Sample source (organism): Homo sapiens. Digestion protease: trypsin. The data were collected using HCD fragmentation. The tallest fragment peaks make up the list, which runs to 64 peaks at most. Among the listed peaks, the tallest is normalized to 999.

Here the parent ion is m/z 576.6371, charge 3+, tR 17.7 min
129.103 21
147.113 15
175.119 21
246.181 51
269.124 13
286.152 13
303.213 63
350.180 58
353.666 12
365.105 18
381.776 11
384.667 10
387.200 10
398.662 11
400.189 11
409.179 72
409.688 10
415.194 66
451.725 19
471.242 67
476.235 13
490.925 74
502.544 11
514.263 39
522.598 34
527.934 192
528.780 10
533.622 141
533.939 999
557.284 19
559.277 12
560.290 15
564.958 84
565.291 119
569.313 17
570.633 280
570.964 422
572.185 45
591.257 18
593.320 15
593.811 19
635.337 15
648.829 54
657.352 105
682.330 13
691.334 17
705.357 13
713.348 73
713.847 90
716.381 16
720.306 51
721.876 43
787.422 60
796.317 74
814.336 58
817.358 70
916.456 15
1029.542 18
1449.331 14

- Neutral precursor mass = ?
  Subtract 1.00728 from the m/z and multiply the result by 3: 1726.889 Da.

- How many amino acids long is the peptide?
  Residues: 13.

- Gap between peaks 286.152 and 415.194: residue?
  The residue mass of glutamate (E) is 129.043, which matches the gap of 129.042.

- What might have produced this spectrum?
  EREQRLEAFHERK (confidence 99%)

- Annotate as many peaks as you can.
  129.103 -> y1-H2O, 147.113 -> y1, 269.124 -> b2-NH3, 286.152 -> b2, 303.213 -> y2, 350.180 -> b5(2+), 387.200 -> a3, 415.194 -> b3, 471.242 -> b7(2+), 533.622 -> y12(3+), 569.313 -> y4, 570.633 -> p-H2O(3+), 570.964 -> p-NH3(3+), 593.320 -> y9(2+), 648.829 -> b10(2+), 657.352 -> y10(2+), 682.330 -> b5-NH3, 713.348 -> b11(2+), 713.847 -> b11(2+) 13C, 716.381 -> y5, 721.876 -> y11(2+), 787.422 -> y6, 916.456 -> y7, 1029.542 -> y8